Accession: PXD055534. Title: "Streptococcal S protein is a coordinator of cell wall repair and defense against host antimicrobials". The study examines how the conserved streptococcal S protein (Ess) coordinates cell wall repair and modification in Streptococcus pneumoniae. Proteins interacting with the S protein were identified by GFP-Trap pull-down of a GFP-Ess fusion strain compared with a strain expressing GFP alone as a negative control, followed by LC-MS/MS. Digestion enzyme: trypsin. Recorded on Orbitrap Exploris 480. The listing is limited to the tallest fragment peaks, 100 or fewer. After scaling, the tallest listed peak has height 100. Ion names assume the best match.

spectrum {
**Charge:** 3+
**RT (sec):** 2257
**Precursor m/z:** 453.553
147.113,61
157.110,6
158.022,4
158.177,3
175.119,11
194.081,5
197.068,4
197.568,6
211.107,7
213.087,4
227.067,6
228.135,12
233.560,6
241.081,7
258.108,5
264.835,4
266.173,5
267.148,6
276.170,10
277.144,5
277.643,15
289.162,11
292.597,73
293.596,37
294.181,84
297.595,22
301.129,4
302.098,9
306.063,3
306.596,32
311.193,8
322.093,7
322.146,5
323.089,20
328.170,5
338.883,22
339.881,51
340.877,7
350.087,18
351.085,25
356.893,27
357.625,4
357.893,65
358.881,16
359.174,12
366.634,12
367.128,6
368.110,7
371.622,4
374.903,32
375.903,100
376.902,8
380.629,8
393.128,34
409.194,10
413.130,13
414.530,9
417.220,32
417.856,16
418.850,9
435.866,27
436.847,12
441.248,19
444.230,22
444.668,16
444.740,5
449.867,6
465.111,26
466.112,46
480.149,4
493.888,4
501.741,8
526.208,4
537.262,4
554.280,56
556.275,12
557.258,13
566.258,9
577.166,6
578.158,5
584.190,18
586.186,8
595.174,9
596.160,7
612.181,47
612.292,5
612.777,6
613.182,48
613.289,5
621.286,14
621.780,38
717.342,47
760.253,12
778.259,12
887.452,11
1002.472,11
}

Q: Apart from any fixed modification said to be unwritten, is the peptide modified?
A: No, none.

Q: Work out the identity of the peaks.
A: 157.11 = y1-H2O | 175.12 = y1 | 211.11 = b2-NH3 | 228.14 = b2 | 277.64 = y4 2+ | 289.16 = y2 | 302.10 = internal EDG | 359.17 = y5 2+ | 417.22 = y3 | 444.23 = y7 2+ | 501.74 = y8 2+ | 554.28 = y4 | 557.26 = y9-H2O 2+ | 566.26 = y9 2+ | 621.29 = y10-H2O 2+ | 621.78 = y10-NH3 2+ | 717.34 = y5 | 887.45 = y7 | 1002.47 = y8

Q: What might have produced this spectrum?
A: VQEDGLYHQNR (prob. 0.99)

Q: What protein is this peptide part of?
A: Ribonucleoside-diphosphate reductase (nrdE, A0A0H2ZNG8), residues 565 to 575.

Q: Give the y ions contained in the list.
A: y1, y2, y3, y4, y5, y7, y8 and y9.